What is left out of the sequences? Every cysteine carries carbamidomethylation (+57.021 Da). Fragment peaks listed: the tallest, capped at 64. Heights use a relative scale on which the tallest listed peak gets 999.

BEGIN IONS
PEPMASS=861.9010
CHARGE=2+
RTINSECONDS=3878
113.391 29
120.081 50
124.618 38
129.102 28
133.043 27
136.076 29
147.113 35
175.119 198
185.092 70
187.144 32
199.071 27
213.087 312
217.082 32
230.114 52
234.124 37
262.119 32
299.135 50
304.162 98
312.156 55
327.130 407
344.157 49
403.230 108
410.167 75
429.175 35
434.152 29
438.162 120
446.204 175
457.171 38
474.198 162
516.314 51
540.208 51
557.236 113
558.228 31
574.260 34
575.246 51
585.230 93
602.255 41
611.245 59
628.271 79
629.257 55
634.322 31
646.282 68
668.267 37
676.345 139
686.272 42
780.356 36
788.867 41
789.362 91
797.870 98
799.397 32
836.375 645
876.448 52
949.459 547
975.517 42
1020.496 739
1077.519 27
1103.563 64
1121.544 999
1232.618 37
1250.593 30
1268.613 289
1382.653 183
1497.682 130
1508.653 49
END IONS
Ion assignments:
- 175.119: y1+ +R
- 304.162: y2+ +E
- 403.230: y3+ +V
- 516.314: y4+ +I
- 676.345: y5+ +C
- 836.375: y6+ +C
- 949.459: y7+ +I
- 1020.496: y8+ +A
- 1121.544: y9+ +T
- 1268.613: y10+ +F
- 1382.653: y11+ +N
- 1497.682: y12+ +D
- 797.870: y13++ +P
- 602.255: b6+
- 1250.593: y10-H2O+
- 788.867: y13-H2O++
- 789.362: y13-NH3++
- 438.162: b5-NH3+
- 585.230: b6-NH3+
- 686.272: b7-NH3+
- 574.260: a6+
- 185.092: internal PD-CO
- 213.087: internal PD
- 234.124: internal NF-CO
- 262.119: internal NF
- 327.130: internal PDN
- 434.152: internal ICC
- 446.204: internal TAIC
- 474.198: internal PDNF
- 575.246: internal PDNFT
- 646.282: internal PDNFTA
- 120.081: immonium F
- 133.043: immonium C(cam)
First choice: GAPDNFTAICCIVER
Confidence: 99%
Modified residues: only the fixed ones | Formula: C72H115N21O24S2 | Theoretical neutral mass: 1721.7865 Da | Share of listed intensity explained: 81% | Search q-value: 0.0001 | Source protein: Stp1/IreP family PP2C-type Ser/Thr phosphatase (GQ588_05450, A0A857DI14) | Protein positions: 226-240 | Precursor neutral mass: 1721.787 Da

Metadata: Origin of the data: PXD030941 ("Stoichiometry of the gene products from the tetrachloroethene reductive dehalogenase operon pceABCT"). The sample originates from Dehalobacter restrictus. Digestion protease: trypsin. Acquisition details: instrument Orbitrap Exploris 480, fragmentation HCD.